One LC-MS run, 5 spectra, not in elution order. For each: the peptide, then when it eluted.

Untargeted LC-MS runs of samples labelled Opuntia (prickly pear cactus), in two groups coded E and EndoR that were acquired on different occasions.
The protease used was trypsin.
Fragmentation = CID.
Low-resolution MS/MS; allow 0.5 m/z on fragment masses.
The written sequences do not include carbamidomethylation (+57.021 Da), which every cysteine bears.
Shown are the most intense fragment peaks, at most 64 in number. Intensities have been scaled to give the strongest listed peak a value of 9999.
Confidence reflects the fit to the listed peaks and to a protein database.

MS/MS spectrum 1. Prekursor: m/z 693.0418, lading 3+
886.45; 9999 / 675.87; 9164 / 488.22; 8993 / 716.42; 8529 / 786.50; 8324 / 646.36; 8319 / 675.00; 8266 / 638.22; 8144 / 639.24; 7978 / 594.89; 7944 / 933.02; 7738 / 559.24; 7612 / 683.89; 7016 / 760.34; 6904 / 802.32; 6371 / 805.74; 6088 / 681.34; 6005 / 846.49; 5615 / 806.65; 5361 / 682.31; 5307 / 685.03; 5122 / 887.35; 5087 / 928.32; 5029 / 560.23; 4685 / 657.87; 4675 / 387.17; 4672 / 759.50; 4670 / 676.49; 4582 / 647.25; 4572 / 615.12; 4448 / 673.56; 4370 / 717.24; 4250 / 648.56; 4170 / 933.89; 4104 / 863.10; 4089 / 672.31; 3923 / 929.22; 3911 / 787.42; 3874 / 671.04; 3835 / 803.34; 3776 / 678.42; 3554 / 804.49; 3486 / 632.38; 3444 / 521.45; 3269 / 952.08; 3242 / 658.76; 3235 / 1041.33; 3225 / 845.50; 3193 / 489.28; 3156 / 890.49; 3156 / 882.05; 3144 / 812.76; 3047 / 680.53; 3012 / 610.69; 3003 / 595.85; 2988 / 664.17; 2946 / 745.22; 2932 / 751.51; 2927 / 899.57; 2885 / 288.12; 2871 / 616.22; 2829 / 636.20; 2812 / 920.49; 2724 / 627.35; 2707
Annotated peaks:
288.12,y2
387.17,y3
488.22,y4
489.28,y4 iso1
521.45,b10^2
559.24,y5
594.89,b11^2
610.69,y12^2
638.22,b12^2
646.36,y6 or y13^2
716.42,b14^2
745.22,y7
802.32,y8
803.34,y8 iso1
928.32,b9
952.08,b19^2
1041.33,b10
Proposed peptide: IMQQEGVAALFSGVSATVLR 99%
Eluted at 83.0 min

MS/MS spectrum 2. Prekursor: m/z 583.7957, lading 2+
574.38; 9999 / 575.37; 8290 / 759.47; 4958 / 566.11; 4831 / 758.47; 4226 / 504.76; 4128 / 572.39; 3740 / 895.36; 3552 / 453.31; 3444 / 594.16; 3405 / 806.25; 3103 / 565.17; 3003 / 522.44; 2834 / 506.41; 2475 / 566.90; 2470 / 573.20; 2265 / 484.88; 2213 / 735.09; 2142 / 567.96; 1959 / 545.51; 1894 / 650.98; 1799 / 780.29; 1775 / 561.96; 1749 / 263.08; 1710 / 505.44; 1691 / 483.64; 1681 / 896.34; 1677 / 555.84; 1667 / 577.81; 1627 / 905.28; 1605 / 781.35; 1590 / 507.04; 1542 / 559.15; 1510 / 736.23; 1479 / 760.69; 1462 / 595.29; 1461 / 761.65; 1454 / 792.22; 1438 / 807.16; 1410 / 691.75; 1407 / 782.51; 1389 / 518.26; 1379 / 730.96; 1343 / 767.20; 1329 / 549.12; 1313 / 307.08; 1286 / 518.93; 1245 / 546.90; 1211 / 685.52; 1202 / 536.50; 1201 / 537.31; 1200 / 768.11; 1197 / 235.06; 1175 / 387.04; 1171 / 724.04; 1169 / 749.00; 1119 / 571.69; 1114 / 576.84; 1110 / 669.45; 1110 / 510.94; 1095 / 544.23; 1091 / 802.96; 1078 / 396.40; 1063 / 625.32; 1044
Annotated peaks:
387.04,b4
504.76,y8^2
574.38,precursor-H2O^2
594.16,y5
595.29,y5 iso1
758.47,b7
780.29,y6
895.36,y7
896.34,y7 iso1
Proposed peptide: SAIDWGQVYK 99%
Eluted at 48.7 min

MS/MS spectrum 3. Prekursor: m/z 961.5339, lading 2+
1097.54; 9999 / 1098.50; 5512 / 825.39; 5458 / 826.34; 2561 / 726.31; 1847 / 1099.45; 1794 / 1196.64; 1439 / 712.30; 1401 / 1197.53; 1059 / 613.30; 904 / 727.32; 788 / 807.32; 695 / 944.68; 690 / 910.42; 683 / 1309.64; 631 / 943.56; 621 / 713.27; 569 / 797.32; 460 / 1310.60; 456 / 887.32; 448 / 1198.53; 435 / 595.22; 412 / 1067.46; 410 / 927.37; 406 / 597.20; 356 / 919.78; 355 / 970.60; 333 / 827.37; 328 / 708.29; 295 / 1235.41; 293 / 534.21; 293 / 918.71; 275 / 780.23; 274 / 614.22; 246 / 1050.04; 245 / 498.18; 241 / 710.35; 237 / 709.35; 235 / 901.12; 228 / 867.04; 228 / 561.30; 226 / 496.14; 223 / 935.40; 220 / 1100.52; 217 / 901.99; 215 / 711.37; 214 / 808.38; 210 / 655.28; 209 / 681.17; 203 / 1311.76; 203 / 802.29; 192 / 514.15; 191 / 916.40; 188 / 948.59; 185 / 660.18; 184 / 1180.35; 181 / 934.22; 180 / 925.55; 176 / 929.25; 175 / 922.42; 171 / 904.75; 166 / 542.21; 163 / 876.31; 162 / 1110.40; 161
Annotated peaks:
496.14,b5-H2O
514.15,b5
595.22,b6-H2O
613.30,b6
614.22,b6 iso1
655.28,y12^2
708.29,b7-H2O
726.31,b7
727.32,b7 iso1
797.32,a8
807.32,b8-H2O
825.39,b8
826.34,b8 iso1
887.32,y8
922.42,b9
1097.54,y10
1098.50,y10 iso1
1196.64,y11
1197.53,y11 iso1
1309.64,y12
1310.60,y12 iso1
Proposed peptide: AVIDDVLVPLNLDEIAGR 99%
Eluted at 84.8 min

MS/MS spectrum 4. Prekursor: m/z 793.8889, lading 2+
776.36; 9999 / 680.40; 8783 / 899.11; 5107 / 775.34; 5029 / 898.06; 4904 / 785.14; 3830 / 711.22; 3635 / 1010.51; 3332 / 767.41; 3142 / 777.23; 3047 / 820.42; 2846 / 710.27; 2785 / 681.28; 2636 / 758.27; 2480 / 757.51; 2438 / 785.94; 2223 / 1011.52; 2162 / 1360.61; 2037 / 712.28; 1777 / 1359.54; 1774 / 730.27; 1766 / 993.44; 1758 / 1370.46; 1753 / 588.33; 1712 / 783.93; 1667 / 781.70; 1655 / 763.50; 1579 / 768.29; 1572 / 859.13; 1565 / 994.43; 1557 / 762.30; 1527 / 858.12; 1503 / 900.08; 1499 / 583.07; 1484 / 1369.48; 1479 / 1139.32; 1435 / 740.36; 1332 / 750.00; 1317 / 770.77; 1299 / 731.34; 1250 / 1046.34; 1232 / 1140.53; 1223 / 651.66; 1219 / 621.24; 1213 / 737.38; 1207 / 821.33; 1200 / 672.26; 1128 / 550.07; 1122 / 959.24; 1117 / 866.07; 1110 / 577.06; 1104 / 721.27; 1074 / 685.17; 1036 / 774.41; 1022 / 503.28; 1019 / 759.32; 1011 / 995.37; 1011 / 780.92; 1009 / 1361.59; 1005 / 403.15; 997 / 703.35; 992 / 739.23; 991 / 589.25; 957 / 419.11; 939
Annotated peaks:
577.06,b5
588.33,y5
680.40,y12^2
703.35,y6
721.27,b7
785.14,precursor-H2O^2
993.44,y9-NH3
1010.51,y9
1011.52,y9 iso1
1359.54,y12
1369.48,b12
Proposed peptide: NIGYEGSYDKLEAK 99%
Eluted at 35.3 min

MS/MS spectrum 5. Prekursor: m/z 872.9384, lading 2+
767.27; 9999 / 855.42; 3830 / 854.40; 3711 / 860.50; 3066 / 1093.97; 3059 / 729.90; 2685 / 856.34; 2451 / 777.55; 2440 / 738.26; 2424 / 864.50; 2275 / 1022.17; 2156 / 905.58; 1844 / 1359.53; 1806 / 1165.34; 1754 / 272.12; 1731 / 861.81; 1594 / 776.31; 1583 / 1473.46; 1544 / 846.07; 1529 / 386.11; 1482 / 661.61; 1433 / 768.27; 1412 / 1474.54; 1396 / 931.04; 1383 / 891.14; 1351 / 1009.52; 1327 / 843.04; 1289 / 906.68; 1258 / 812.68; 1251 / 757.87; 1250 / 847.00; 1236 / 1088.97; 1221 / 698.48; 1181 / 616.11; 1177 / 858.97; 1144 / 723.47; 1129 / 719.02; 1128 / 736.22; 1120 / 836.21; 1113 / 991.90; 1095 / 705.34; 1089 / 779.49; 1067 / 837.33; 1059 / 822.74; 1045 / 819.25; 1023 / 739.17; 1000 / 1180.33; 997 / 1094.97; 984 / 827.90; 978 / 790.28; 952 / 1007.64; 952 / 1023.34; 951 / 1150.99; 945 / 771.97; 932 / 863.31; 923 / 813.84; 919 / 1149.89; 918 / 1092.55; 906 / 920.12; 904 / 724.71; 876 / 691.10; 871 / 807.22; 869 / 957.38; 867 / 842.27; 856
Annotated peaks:
272.12,y2
386.11,y3
705.34,b8-H2O
723.47,b8
767.27,y14^2
776.31,y6
854.40,b9
891.14,y7
1022.17,y8
1023.34,y8 iso1
1180.33,y10
1359.53,b13
1473.46,b14
1474.54,b14 iso1
Proposed peptide: VLPALASAMDDFQNPR 99%
Eluted at 68.6 min